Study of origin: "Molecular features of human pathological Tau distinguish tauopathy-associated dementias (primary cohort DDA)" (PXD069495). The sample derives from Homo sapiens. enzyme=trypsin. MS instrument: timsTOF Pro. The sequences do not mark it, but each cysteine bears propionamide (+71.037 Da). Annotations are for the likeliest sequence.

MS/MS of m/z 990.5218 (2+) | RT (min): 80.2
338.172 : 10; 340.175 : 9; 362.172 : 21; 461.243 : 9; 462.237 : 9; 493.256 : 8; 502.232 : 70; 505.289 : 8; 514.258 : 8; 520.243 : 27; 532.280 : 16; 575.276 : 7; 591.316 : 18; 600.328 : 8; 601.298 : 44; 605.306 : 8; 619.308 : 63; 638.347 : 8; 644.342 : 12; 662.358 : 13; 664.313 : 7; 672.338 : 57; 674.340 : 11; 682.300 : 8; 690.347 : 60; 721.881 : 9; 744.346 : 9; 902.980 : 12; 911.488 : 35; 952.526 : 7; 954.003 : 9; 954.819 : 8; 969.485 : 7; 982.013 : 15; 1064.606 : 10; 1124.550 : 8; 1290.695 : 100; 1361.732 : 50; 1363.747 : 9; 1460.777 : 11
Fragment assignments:
| m/z | ion |
|---|---|
| 362.172 | internal-PTY |
| 461.243 | internal-PTYV |
| 502.232 | b5-H2O |
| 520.243 | b5 |
| 532.280 | internal-PTYVA |
| 591.316 | a6 |
| 601.298 | b6-H2O |
| 619.308 | b6 |
| 638.347 | y6 |
| 672.338 | b7-H2O |
| 690.347 | b7 |
| 902.980 | y17-NH3^2 |
| 911.488 | y17^2 |
| 982.013 | p-NH3^2 |
| 1064.606 | y10 |
| 1290.695 | y12 |
| 1361.732 | y13 |
| 1460.777 | y14 |
Best hit: GTPTYVAPEIIAETGYGLK
Assignment confidence: probable, 90%
Elemental formula: C91H142N20O29; Monoisotopic mass: 1979.0252 Da; Mass error: +2.0 ppm; Cleavages seen: 6 of 18; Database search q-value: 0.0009; Measured neutral mass: 1979.029 Da; Order not fixed by the main ion series: G1-T2, P3-Y5, P8-E9, I10-E13, T14-K19